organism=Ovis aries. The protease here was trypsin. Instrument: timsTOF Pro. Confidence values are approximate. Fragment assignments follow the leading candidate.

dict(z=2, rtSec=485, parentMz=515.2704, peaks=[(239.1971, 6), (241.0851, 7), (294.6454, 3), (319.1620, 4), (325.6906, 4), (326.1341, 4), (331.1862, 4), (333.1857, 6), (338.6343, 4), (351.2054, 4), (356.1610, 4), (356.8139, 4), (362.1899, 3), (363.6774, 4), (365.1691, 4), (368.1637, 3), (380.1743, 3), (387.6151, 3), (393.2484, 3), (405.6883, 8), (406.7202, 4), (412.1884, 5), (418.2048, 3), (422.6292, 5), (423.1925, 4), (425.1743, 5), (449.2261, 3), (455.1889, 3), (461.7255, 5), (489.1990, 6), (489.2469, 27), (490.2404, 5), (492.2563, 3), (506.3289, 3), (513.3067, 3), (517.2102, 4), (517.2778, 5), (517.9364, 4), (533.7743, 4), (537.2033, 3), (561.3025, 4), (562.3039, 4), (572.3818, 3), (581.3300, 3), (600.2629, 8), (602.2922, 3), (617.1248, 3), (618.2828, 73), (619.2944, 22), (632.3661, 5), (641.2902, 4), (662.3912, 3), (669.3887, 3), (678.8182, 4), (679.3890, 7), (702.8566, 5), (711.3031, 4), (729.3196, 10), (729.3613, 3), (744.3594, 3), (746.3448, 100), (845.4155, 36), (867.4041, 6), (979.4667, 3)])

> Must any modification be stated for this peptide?
No modifications to list.

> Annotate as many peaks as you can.
y6+ (746.3448), y5+ (618.2828), y7+ (845.4155), y4+ (489.2469), y6-NH3+ (729.3196), y5-H2O+ (600.2629)

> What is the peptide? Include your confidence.
ALVQEQGER
Probability: 0.99
Also possible: none